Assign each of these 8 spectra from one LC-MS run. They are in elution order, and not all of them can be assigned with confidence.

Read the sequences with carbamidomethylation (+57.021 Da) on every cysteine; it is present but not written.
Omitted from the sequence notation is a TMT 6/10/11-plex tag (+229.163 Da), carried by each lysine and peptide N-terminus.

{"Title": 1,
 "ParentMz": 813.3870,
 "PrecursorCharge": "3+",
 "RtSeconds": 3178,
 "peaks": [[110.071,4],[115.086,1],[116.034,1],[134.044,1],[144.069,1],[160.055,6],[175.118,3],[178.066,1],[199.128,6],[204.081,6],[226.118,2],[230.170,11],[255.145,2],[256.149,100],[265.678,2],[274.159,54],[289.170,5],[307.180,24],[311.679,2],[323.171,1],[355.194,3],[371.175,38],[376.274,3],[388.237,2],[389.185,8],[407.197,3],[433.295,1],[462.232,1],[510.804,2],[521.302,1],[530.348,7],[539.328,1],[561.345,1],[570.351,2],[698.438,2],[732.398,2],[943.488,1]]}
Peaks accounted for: none
Rank 1: no peptide assigned

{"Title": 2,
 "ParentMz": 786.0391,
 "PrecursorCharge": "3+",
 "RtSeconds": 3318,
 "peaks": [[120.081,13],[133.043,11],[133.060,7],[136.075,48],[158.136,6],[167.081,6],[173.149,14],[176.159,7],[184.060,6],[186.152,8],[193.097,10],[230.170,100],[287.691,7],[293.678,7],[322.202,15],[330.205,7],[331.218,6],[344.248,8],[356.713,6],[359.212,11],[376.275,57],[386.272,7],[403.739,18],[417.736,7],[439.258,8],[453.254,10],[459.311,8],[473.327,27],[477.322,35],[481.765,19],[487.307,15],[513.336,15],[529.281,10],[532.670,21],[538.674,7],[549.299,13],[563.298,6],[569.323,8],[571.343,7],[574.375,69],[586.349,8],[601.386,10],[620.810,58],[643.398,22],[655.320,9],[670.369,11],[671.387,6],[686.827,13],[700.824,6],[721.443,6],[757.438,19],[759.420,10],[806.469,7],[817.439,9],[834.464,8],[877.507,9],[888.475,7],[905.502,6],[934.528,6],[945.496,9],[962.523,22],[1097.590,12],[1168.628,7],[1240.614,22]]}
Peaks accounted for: imm. F (120.081) | imm. C(cam) (133.043) | imm. Y (136.075) | whole tag (230.170) | y3(2+) (287.691) | b3(2+) (293.678) | y4-H3PO4(2+) (322.202) | y1 (376.275) | b1 (386.272) | b5(2+) (417.736) | b6(2+) (453.254) | y2-H2O (459.311) | y2 (477.322) | b7(2+) (481.765) | b8(2+) (563.298) | b3-NH3 (569.323) | y3 (574.375) | b3 (586.349) | b9(2+) (620.810) | y4-H3PO4 (643.398) | b4-NH3 (670.369) | b10(2+) (700.824) | y5-H3PO4 (757.438) | a5 (806.469) | b5-NH3 (817.439) | b5 (834.464) | a6 (877.507) | b6-NH3 (888.475) | b6 (905.502) | a7 (934.528) | b7-NH3 (945.496) | b7 (962.523) | b9 (1240.614)
Rank 1: RAETFAGYDCTNS(ph)PTK
Confidence: near certain
Modifications: phosphorylation on S13 | Mass error: -0.7 ppm | Stretches of unproven order: A2-E3, T4-F5, T11-S13

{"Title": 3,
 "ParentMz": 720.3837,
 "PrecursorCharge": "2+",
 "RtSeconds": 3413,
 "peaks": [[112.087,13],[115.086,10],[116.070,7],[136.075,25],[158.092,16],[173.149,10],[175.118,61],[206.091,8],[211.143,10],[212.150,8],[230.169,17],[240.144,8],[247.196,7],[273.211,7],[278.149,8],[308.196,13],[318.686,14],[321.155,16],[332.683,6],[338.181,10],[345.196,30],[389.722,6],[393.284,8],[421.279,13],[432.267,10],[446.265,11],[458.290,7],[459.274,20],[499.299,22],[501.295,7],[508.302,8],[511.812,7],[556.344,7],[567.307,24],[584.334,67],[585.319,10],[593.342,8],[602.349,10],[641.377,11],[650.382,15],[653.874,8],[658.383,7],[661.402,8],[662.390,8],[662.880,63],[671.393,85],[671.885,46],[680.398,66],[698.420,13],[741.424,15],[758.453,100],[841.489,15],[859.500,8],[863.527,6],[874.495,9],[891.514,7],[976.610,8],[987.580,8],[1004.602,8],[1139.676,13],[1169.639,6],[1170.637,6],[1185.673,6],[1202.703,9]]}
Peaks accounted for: imm. R-NH3 (112.087) | imm. Y (136.075) | y1-NH3 (158.092) | y1 (175.118) | internal-PL (211.143) | whole tag (230.169) | internal-PPL (308.196) | y2-NH3 (321.155) | y2 (338.181) | b1 (345.196) | b5-H3PO4(2+) (389.722) | internal-PPLL (421.279) | b6-H3PO4(2+) (446.265) | y8-H3PO4(2+) (499.299) | b2 (501.295) | b3-H3PO4 (584.334) | y5 (661.402) | precursor-H3PO4(2+) (671.393) | y6-NH3 (741.424) | y6 (758.453) | y7-H3PO4 (841.489) | b6-H3PO4 (891.514) | b7-H3PO4 (1004.602)
Rank 1: DRT(ph)PPLLYR
Confidence: near certain
Modifications: phosphorylation on T3 | Mass error: -0.6 ppm | Stretches of unproven order: P5-L7

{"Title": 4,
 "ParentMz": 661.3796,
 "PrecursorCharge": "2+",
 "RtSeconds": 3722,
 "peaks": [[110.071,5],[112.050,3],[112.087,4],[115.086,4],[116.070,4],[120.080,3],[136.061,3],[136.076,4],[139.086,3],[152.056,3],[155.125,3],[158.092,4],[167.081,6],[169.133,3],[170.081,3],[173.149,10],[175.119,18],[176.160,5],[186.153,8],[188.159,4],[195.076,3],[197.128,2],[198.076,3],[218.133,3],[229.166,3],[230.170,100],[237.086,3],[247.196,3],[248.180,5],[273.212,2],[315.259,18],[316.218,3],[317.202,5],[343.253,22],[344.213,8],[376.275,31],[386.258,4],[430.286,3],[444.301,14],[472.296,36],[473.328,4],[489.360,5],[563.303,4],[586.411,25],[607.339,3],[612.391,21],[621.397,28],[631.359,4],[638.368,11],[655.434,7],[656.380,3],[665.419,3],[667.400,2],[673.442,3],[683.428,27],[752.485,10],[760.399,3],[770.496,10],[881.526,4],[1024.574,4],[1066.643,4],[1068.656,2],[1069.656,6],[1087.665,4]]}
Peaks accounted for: whole tag (230.170) | a1 (315.259) | b1 (343.253) | y1 (376.275) | a2 (444.301) | b2 (472.296) | y2 (489.360) | y3 (586.411) | precursor-H3PO4(2+) (612.391) | b4-H3PO4 (638.368) | y4-H3PO4 (655.434) | y5-H3PO4 (752.485) | y6-H3PO4 (881.526)
Rank 1: LEPS(ph)PLK
Confidence: likely
Other possibilities: IEPS(ph)PLK (long shot)
These differ only by I and L, which have the same mass.

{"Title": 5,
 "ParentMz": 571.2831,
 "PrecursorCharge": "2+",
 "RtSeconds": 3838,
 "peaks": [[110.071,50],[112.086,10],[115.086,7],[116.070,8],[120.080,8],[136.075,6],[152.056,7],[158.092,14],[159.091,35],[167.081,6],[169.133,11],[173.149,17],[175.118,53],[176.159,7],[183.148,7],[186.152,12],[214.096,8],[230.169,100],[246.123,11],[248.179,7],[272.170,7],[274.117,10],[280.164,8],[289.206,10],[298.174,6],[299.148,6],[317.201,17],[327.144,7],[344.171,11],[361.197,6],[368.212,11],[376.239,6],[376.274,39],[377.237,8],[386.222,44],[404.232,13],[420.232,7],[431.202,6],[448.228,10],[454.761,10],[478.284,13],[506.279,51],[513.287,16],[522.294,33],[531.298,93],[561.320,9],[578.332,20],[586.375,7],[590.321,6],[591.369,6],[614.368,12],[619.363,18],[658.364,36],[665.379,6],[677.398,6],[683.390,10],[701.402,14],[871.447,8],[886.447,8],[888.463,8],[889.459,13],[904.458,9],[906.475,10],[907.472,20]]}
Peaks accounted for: imm. R-NH3 (112.086) | y1-NH3 (158.092) | imm. W (159.091) | y1 (175.118) | whole tag (230.169) | internal-PLS-H2O (280.164) | a1 (289.206) | internal-PLS (298.174) | b1 (317.201) | y2-NH3 (344.171) | y2 (361.197) | b2-H3PO4 (386.222) | y3-NH3 (431.202) | y3 (448.228) | precursor-H3PO4(2+) (522.294) | y5 (658.364) | b5-H3PO4 (683.390)
Rank 1: SS(ph)PLSWR
Confidence: near certain
Modifications: phosphorylation on S2 | Mass error: -1.3 ppm | Stretches of unproven order: P3-L4

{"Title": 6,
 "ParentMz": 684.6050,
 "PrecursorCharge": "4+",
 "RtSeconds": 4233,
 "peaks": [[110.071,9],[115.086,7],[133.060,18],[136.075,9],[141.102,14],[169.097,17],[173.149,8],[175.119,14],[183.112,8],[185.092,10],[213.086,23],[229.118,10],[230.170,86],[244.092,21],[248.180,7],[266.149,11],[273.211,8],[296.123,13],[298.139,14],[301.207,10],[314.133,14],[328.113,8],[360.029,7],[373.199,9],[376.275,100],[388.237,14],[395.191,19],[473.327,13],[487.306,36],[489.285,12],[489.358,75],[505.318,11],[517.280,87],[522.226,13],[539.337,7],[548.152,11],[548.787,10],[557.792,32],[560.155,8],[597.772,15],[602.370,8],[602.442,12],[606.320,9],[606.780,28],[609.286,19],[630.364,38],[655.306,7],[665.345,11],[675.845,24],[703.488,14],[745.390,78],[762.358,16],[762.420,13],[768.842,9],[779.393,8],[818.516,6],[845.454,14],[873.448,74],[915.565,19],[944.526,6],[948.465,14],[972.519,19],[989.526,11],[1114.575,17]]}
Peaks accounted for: whole tag (230.170) | internal-PPA (266.149) | internal-PDT-H2O (296.123) | internal-PAE (298.139) | internal-PDT (314.133) | internal-DPD (328.113) | y1 (376.275) | internal-PPAE (395.191) | y2 (489.358) | b9-H3PO4(2+) (557.792) | b9-H2O(2+) (597.772) | y3 (602.442) | b10-H3PO4(2+) (606.320) | b9(2+) (606.780) | internal-PPAEVD (609.286) | b10(2+) (655.306) | y4 (703.488) | y12(2+) (762.420) | y5 (818.516) | y6 (915.565) | b9-H3PO4 (1114.575)
Rank 1: RVNSASS(ph)SNPPAEVDPDTILK
Confidence: long shot
Other possibilities: RVNSAS(ph)SSNPPAEVDPDTILK (long shot); RVNSASSS(ph)NPPAEVDPDTILK (long shot); RVNS(ph)ASSSNPPAEVDPDTILK (long shot)
Positional isomers that this scan does not fully resolve.

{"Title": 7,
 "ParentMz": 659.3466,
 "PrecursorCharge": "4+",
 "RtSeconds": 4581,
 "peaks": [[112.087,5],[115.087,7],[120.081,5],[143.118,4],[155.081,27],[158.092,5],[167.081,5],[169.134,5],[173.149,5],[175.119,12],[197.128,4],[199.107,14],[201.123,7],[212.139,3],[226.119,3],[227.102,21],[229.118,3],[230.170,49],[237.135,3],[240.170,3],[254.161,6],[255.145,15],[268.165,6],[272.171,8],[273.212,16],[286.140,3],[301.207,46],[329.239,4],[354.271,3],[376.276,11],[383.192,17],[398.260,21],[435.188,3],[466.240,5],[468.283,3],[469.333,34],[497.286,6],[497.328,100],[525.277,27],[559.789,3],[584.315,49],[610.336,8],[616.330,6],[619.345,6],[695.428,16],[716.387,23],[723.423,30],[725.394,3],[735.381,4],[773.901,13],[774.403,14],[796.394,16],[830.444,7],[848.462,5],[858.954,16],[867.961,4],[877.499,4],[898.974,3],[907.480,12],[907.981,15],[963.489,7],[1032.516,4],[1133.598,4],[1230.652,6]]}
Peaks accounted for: imm. R-NH3 (112.087) | internal-PG (155.081) | y1-NH3 (158.092) | internal-PV-CO (169.134) | y1 (175.119) | internal-PV (197.128) | internal-PE-CO (199.107) | internal-LS (201.123) | internal-PQ (226.119) | internal-PE (227.102) | internal-LD (229.118) | whole tag (230.170) | y2-H2O (254.161) | y2-NH3 (255.145) | internal-PGL (268.165) | y2 (272.171) | a1 (273.212) | internal-GLD (286.140) | b1 (301.207) | internal-PGLD (383.192) | b2 (398.260) | internal-PRPD (466.240) | a3 (469.333) | y4 (497.286) | b3 (497.328) | y9(2+) (525.277) | y10-H3PO4(2+) (559.789) | y5 (584.315) | y11-H3PO4(2+) (616.330) | a5 (695.428) | y13-H3PO4(2+) (716.387) | b5 (723.423) | y14-H3PO4(2+) (773.901) | y14-H3PO4(2+) isotope (774.403) | y7 (796.394) | y15-H3PO4(2+) (830.444) | y16-H3PO4(2+) (858.954) | b7 (877.499) | y17-H3PO4(2+) (907.480) | y17-H3PO4(2+) isotope (907.981) | y9-NH3 (1032.516)
Rank 1: APVPEPGLDLSLS(ph)PRPDSPQPR
Confidence: very likely
Modifications: phosphorylation on S13 | Mass error: +5.9 ppm | Stretches of unproven order: P4-E5, P6-G7, L8-S13, P14-R15, P16-D17, P19-Q20

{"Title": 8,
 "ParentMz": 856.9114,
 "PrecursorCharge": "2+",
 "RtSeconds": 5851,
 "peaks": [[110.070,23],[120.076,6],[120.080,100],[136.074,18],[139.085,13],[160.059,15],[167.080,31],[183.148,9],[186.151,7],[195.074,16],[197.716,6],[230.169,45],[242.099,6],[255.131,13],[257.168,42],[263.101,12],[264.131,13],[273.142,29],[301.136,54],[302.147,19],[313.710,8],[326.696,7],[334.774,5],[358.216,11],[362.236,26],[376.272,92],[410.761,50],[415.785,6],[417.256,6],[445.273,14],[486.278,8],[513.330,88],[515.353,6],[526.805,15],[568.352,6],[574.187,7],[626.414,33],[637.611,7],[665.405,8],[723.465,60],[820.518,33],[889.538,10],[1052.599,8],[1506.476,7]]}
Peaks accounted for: none
Rank 1: no confident match

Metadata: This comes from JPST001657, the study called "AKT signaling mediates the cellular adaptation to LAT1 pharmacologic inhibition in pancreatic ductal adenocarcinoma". organism=Homo sapiens. For digestion, trypsin was used. Mass spectrometer: Q Exactive.